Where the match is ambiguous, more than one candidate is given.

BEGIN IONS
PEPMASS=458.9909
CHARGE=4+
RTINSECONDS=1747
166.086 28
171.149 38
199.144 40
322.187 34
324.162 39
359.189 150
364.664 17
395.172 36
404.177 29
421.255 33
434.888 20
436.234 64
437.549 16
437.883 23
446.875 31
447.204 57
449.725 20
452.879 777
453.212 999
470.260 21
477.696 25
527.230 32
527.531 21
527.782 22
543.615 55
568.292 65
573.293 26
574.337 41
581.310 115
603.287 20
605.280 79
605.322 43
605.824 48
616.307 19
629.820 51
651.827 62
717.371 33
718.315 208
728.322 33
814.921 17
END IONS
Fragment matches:
434.89,b13^3+
543.62,b16^3+
616.31,b12^2+
651.83,b13^2+
814.92,b16^2+
Candidate: KAGDVM[+15.9949]NIKSGNAAVRW
Probability correct: 50%
Close rivals: none of these (prob. 50%)

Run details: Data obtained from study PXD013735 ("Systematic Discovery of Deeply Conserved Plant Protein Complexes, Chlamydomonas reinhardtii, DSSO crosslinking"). Species: Chlamydomonas reinhardtii. Native lysate fractionated on BioSep SEC-s-4000; fractions crosslinked with 0.5 mM DSSO for 1 h, ultrafiltered, reduced/alkylated, digested with trypsin or chymotrypsin, C18 desalted; Orbitrap Fusion Lumos, 135 min data-dependent MS2 (CID) and MS3 (HCD) crosslink method. Recorded for this sample: run type: fraction series; strain: UTEX 90; material: whole-cell native extract; treatment: DSSO crosslinking (0.5 mM, 1 hour); extract: size exclusion chromatography fraction of native extract; fraction: SEC fraction 16. The digestion used chymotrypsin. Acquired on Orbitrap Fusion Lumos with CID.